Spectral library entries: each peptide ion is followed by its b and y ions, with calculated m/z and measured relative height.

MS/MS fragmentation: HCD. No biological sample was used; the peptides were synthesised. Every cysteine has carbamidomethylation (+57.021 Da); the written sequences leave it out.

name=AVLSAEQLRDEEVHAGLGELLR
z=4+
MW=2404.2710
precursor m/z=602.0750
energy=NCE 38
Ion m/z & intensity & Annotation \\
171.113 & 360 & b2 \\
175.119 & 260 & y1 \\
284.197 & 20 & b3 \\
288.203 & 110 & y2 \\
401.287 & 70 & y3 \\
442.266 & 20 & b5 \\
483.280 & 290 & y9^2 \\
530.330 & 20 & y4 \\
532.814 & 20 & y10^2 \\
587.351 & 230 & y5 \\
679.024 & 40 & y18^3 \\
700.435 & 140 & y6 \\
708.034 & 160 & y19^3 \\
745.729 & 90 & y20^3 \\
757.457 & 760 & y7 \\
824.918 & 30 & b15^2 \\
828.494 & 1000 & y8 \\
917.992 & 20 & y16^2 \\
965.553 & 180 & y9 \\
982.513 & 30 & y17^2 \\
1018.032 & 80 & y18^2 \\
1061.548 & 140 & y19^2 \\

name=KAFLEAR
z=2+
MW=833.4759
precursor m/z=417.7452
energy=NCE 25
Ion m/z & intensity & Annotation \\
175.119 & 60 & y1 \\
200.139 & 90 & b2 \\
246.156 & 90 & y2 \\
318.179 & 20 & y5^2 \\
347.208 & 30 & b3 \\
375.199 & 110 & y3 \\
460.292 & 20 & b4 \\
488.283 & 200 & y4 \\
589.334 & 20 & b5 \\
635.351 & 820 & y5 \\
660.372 & 10 & b6 \\
706.388 & 1000 & y6 \\

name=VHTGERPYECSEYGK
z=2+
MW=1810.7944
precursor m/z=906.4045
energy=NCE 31
Ion m/z & intensity & Annotation \\
147.113 & 150 & y1 \\
204.134 & 660 & y2 \\
237.135 & 1000 & b2 \\
338.182 & 220 & b3 \\
367.198 & 880 & y3 \\
496.240 & 120 & y4 \\
524.246 & 60 & b5 \\
583.272 & 160 & y5 \\
615.272 & 50 & b10^2 \\
658.788 & 110 & b11^2 \\
680.347 & 240 & b6 \\
709.306 & 190 & y11^2 \\
723.309 & 740 & b12^2 \\
743.303 & 180 & y6 \\
788.341 & 420 & y13^2 \\
804.841 & 340 & b13^2 \\
833.352 & 340 & b14^2 \\
856.870 & 630 & y14^2 \\
872.345 & 70 & y7 \\
940.464 & 70 & b8 \\
1069.506 & 210 & b9 \\
1132.462 & 220 & y9 \\
1229.537 & 90 & b10 \\
1288.563 & 140 & y10 \\
1316.569 & 90 & b11 \\
1417.605 & 240 & y11 \\
1445.611 & 770 & b12 \\
1474.627 & 220 & y12 \\
1575.674 & 470 & y13 \\
1608.675 & 240 & b13 \\
1665.696 & 130 & b14 \\

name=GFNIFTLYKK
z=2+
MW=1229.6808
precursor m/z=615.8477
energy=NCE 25
Ion m/z & intensity & Annotation \\
147.113 & 160 & y1 \\
205.097 & 300 & b2 \\
275.208 & 140 & y2 \\
319.140 & 710 & b3 \\
432.224 & 230 & b4 \\
438.271 & 170 & y3 \\
456.781 & 30 & y7^2 \\
513.803 & 650 & y8^2 \\
551.355 & 90 & y4 \\
579.293 & 50 & b5 \\
587.337 & 90 & y9^2 \\
652.403 & 330 & y5 \\
680.340 & 30 & b6 \\
793.424 & 30 & b7 \\
799.471 & 1000 & y6 \\
912.555 & 270 & y7 \\
956.488 & 40 & b8 \\
1026.598 & 310 & y8 \\

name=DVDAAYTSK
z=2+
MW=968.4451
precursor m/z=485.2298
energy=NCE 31
Ion m/z & intensity & Annotation \\
147.113 & 50 & y1 \\
215.103 & 320 & b2 \\
234.145 & 160 & y2 \\
330.130 & 140 & b3 \\
335.193 & 260 & y3 \\
401.167 & 30 & b4 \\
498.256 & 190 & y4 \\
569.293 & 200 & y5 \\
640.330 & 250 & y6 \\
755.357 & 1000 & y7 \\

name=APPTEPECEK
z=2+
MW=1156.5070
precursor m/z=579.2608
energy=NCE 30
Ion m/z & intensity & Annotation \\
147.113 & 20 & y1 \\
169.097 & 350 & b2 \\
266.150 & 20 & b3 \\
436.186 & 30 & y3 \\
495.216 & 230 & y8^2 \\
496.240 & 30 & b5 \\
543.742 & 1000 & y9^2 \\
662.281 & 250 & y5 \\
791.324 & 50 & y6 \\
892.372 & 80 & y7 \\
989.424 & 820 & y8 \\

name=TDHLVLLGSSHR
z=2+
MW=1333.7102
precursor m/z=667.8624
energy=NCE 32
Ion m/z & intensity & Annotation \\
175.119 & 140 & y1 \\
312.178 & 30 & y2 \\
354.141 & 800 & b3 \\
399.210 & 40 & y3 \\
467.225 & 510 & b4 \\
486.242 & 70 & y4 \\
543.263 & 530 & y5 \\
559.825 & 360 & y10^2 \\
566.293 & 350 & b5 \\
617.339 & 30 & y11^2 \\
656.347 & 470 & y6 \\
679.377 & 170 & b6 \\
769.432 & 840 & y7 \\
792.461 & 70 & b7 \\
849.483 & 10 & b8 \\
868.500 & 1000 & y8 \\
981.584 & 440 & y9 \\
1118.643 & 20 & y10 \\

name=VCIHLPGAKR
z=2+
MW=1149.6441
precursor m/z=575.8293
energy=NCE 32
Ion m/z & intensity & Annotation \\
175.119 & 180 & y1 \\
260.106 & 340 & b2 \\
303.214 & 10 & y2 \\
373.190 & 60 & b3 \\
389.738 & 170 & y7^2 \\
431.272 & 30 & y4 \\
446.280 & 130 & y8^2 \\
510.249 & 280 & b4 \\
526.295 & 250 & y9^2 \\
528.325 & 1000 & y5 \\
623.333 & 190 & b5 \\
641.409 & 390 & y6 \\
778.468 & 430 & y7 \\
891.552 & 190 & y8 \\
976.540 & 10 & b9 \\
1051.583 & 10 & y9 \\

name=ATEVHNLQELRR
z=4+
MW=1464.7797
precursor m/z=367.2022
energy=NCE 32
Ion m/z & intensity & Annotation \\
173.092 & 80 & b2 \\
175.119 & 500 & y1 \\
222.656 & 360 & y3^2 \\
272.168 & 20 & y6^3 \\
287.177 & 20 & y4^2 \\
331.220 & 20 & y2 \\
351.206 & 60 & y5^2 \\
355.869 & 670 & y8^3 \\
388.891 & 80 & y9^3 \\
407.748 & 250 & y6^2 \\
444.304 & 60 & y3 \\
464.770 & 1000 & y7^2 \\
465.588 & 30 & y11^3 \\
533.299 & 900 & y8^2 \\
573.347 & 40 & y4 \\
582.833 & 460 & y9^2 \\
647.355 & 100 & y10^2 \\
701.405 & 40 & y5 \\
814.489 & 30 & y6 \\
928.532 & 50 & y7 \\

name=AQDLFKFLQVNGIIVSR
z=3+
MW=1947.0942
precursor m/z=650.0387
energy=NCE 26
Ion m/z & intensity & Annotation \\
175.119 & 50 & y1 \\
200.103 & 560 & b2 \\
262.151 & 80 & y2 \\
315.130 & 330 & b3 \\
361.219 & 220 & y3 \\
379.730 & 20 & y7^2 \\
428.214 & 120 & b4 \\
429.264 & 30 & y8^2 \\
474.303 & 710 & y4 \\
546.298 & 90 & b9^2 \\
575.282 & 90 & b5 \\
587.388 & 130 & y5 \\
595.832 & 60 & b10^2 \\
644.409 & 410 & y6 \\
652.854 & 30 & b11^2 \\
681.364 & 90 & b12^2 \\
687.417 & 170 & y12^2 \\
703.377 & 40 & b6 \\
758.452 & 830 & y7 \\
760.951 & 250 & y13^2 \\
817.493 & 170 & y14^2 \\
850.446 & 110 & b7 \\
857.520 & 370 & y8 \\
875.007 & 1000 & y15^2 \\
963.530 & 180 & b8 \\
985.579 & 110 & y9 \\
1091.588 & 220 & b9 \\
1098.663 & 70 & y10 \\
1190.657 & 50 & b10 \\
1245.731 & 100 & y11 \\
1361.721 & 20 & b12 \\

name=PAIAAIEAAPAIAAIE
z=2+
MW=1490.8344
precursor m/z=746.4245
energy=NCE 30
Ion m/z & intensity & Annotation \\
169.097 & 220 & b2 \\
282.181 & 310 & b3 \\
332.182 & 120 & y3 \\
353.218 & 400 & b4 \\
424.255 & 380 & b5 \\
537.340 & 340 & b6 \\
666.382 & 220 & b7 \\
684.393 & 100 & y7 \\
737.419 & 390 & b8 \\
808.456 & 1000 & b9 \\
905.509 & 100 & b10 \\
976.546 & 660 & b11 \\
1089.630 & 160 & b12 \\
1160.667 & 320 & b13 \\

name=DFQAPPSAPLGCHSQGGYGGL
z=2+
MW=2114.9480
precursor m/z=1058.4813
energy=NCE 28
Ion m/z & intensity & Annotation \\
263.103 & 60 & b2 \\
391.161 & 230 & b3 \\
409.208 & 10 & y4 \\
462.198 & 130 & b4 \\
523.251 & 20 & y6 \\
559.251 & 20 & b5 \\
738.342 & 20 & y8 \\
743.336 & 10 & b7 \\
779.359 & 40 & y16^2 \\
814.373 & 60 & b8 \\
827.886 & 1000 & y17^2 \\
863.404 & 70 & y18^2 \\
875.401 & 20 & y9 \\
1092.453 & 40 & y11 \\
1302.590 & 90 & y13 \\
1373.627 & 10 & y14 \\
1557.711 & 10 & y16 \\
1654.764 & 20 & y17 \\

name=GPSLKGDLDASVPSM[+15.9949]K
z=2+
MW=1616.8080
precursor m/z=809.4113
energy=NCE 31
Ion m/z & intensity & Annotation \\
147.113 & 40 & y1 \\
155.081 & 40 & b2 \\
242.114 & 210 & b3 \\
294.148 & 100 & y2 \\
355.198 & 100 & b4 \\
381.180 & 70 & y3 \\
478.233 & 1000 & y4 \\
483.293 & 90 & b5 \\
540.314 & 40 & b6 \\
577.301 & 60 & y5 \\
632.316 & 80 & y12^2 \\
655.341 & 60 & b7 \\
664.333 & 40 & y6 \\
688.858 & 40 & y13^2 \\
732.374 & 10 & y14^2 \\
735.371 & 90 & y7 \\
768.425 & 160 & b8 \\
850.398 & 30 & y8 \\
883.452 & 80 & b9 \\
954.489 & 70 & b10 \\
963.482 & 50 & y9 \\
1041.521 & 90 & b11 \\
1078.509 & 30 & y10 \\
1135.530 & 220 & y11 \\
1140.589 & 410 & b12 \\
1263.625 & 70 & y12 \\

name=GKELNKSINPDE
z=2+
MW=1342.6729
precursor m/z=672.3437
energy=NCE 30
Ion m/z & intensity & Annotation \\
148.060 & 20 & y1 \\
186.124 & 252 & b2 \\
263.087 & 91 & y2 \\
315.166 & 131 & b3 \\
360.140 & 1000 & y3 \\
428.250 & 81 & b4 \\
474.183 & 151 & y4 \\
492.777 & 51 & b9^2 \\
541.304 & 51 & b10^2 \\
542.293 & 40 & b5 \\
598.817 & 252 & b11^2 \\
643.833 & 20 & y11^2 \\
670.388 & 111 & b6 \\
674.299 & 20 & y6 \\
757.420 & 40 & b7 \\
802.394 & 51 & y7 \\
870.504 & 111 & b8 \\
916.437 & 101 & y8 \\
984.547 & 455 & b9 \\
1029.521 & 91 & y9 \\
1158.564 & 121 & y10 \\